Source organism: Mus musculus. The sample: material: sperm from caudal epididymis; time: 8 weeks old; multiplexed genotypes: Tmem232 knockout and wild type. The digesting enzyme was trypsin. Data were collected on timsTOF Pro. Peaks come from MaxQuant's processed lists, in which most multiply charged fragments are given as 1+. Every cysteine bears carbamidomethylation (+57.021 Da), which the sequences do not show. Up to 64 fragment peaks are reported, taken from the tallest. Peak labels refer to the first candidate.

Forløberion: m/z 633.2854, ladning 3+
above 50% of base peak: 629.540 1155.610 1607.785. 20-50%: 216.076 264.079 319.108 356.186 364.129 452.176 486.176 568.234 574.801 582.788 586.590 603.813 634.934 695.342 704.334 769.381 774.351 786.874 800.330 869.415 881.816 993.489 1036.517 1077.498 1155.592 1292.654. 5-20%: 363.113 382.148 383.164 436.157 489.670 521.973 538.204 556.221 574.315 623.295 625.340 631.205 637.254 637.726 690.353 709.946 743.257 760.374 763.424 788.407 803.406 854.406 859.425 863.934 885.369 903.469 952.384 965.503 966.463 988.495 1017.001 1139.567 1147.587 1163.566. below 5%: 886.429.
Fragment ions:
a2: 264.08
b3: 363.11
y5: 574.32
y13-H2O^2: 695.34
y13^2: 704.33
b6: 743.26
y7: 788.41
y16^2: 869.42
y11: 1155.59
y12: 1292.65
Possible sequences:
1) CMAQN[Deamidated]HPGVNVDELGQK (prob. 55%)
2) anything else (prob. 45%)
Neutral mass: 1896.834 Da